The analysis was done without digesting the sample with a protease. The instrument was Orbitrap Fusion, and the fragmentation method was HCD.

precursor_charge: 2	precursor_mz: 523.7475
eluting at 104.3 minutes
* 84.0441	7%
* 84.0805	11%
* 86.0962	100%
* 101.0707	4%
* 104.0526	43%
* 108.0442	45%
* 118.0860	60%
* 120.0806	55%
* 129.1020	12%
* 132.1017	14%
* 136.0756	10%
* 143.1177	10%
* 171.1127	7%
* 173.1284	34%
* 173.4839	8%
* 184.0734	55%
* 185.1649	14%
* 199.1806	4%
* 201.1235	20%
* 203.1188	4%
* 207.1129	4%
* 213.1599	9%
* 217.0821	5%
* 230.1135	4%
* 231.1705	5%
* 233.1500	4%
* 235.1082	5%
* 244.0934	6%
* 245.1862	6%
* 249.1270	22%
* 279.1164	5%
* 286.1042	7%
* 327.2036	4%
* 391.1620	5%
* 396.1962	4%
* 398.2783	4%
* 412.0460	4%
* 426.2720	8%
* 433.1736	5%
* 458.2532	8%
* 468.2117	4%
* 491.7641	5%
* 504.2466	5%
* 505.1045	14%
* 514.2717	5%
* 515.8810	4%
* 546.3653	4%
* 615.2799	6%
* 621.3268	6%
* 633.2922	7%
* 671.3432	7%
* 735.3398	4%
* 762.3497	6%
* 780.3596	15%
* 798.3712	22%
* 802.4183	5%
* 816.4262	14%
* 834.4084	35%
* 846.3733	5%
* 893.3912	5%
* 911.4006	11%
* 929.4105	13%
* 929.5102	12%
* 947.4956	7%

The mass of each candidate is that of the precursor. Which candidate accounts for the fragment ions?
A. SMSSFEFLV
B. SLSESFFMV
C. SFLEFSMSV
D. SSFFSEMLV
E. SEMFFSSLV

Answer B: SLSESFFMV. Counting the matched b and y ions gives 3 for A, 7 for B, 3 for C, 3 for D and 4 for E.

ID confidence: firm
Peaks accounted for: [(118.09, "y1"), (249.13, "y2"), (396.20, "y3"), (846.37, "y7"), (201.12, "b2"), (798.37, "b7"), (929.41, "b8"), (633.29, "b6-H2O"), (780.36, "b7-H2O"), (911.40, "b8-H2O"), (173.13, "a2"), (207.11, "SF-CO internal"), (217.08, "SE internal"), (235.11, "SF internal"), (279.12, "FM internal"), (84.04, "immonium E-H2O"), (86.10, "immonium L/I"), (104.05, "immonium M"), (120.08, "immonium F")]